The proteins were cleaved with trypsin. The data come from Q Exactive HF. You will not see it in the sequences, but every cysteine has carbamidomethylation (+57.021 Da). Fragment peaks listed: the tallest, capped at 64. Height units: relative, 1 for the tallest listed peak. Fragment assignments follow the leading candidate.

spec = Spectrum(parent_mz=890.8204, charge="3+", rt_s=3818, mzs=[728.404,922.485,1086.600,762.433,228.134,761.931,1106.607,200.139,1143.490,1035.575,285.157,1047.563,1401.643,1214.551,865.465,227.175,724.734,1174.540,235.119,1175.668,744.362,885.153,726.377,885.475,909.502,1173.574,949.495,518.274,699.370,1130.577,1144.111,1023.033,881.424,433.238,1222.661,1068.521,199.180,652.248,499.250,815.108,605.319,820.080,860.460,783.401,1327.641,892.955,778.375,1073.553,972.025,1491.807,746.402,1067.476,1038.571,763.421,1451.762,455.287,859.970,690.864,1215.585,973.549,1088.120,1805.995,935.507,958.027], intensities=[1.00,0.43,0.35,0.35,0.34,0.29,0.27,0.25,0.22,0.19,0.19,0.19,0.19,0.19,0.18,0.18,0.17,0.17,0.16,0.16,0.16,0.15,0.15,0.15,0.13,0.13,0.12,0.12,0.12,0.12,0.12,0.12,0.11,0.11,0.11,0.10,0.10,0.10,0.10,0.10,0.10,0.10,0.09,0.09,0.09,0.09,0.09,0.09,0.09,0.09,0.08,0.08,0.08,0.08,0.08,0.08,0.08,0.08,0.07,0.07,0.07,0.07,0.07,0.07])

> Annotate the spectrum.
200.139 → a2
228.134 → b2
235.119 → int(HP)
285.157 → b3
433.238 → y9^2
499.250 → b5
518.274 → y6
690.864 → b14^2
726.377 → b15^2
728.404 → y8
746.402 → y17^2
815.108 → y26^3
859.970 → y19^2
865.465 → y9
885.153 → precursor-NH3^3
909.502 → y20^2
922.485 → y10
972.025 → b20^2
973.549 → y21^2
1035.575 → y11
1086.600 → y23^2
1106.607 → y12
1144.111 → y24^2
1451.762 → b15
1491.807 → y17
1805.995 → b19

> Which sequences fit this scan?
NLGVDPEKVNISGGAIALGHPIGASGAR, probability 90%
Probably mixed in: LLVEIFADHPGQSGGGGK, charge 2, m/z 891.46; its peaks: b2 227.175, b4 455.287, y9 744.362, y10 881.424, y13 1214.551, y14 1327.641